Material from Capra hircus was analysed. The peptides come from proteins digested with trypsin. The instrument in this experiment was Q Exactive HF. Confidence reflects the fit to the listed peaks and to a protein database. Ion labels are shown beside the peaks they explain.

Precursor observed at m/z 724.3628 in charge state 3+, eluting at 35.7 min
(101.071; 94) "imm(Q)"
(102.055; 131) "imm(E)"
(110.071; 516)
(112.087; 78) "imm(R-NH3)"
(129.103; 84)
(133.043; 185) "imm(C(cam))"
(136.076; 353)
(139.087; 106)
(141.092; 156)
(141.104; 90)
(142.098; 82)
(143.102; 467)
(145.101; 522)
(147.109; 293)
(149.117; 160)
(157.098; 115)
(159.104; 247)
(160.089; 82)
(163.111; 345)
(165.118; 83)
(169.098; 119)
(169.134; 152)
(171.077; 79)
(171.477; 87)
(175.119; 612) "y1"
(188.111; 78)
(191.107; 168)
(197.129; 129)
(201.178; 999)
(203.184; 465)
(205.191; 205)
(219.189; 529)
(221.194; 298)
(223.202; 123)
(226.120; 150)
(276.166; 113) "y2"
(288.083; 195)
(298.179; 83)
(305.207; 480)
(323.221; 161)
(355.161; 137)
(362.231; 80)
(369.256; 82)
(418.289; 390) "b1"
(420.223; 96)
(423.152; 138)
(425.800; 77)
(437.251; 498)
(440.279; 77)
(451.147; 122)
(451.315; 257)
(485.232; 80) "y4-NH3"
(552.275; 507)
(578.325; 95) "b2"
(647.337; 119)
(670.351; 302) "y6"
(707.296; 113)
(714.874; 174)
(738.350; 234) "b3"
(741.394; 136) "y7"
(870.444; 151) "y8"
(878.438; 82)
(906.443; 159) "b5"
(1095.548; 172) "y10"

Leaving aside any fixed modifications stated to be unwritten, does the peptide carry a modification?
Yes. Mods: an iTRAQ 8-plex tag on the N-terminus, carbamidomethylation on C2 and carbamidomethylation on C3.

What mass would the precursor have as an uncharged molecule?
2170.067 Da, i.e. (m/z − 1.00728) × 3.

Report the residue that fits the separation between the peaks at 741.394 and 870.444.
Measured gap 129.050 versus residue mass 129.043: a match to glutamate (E).

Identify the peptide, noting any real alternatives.
1) (+304.21)-LC(+57.02)C(+57.02)PAVAPQEAPAPETR (99%)

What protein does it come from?
Zinc finger protein 428 (A0A8C2XVY3), residues 163 to 179 (shared; other genes: 2).

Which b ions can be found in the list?
b1, b2, b3 and b5.

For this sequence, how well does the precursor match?
The m/z should be 724.3679 in theory, so the error is -7.0 ppm.

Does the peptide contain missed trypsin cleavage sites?
None.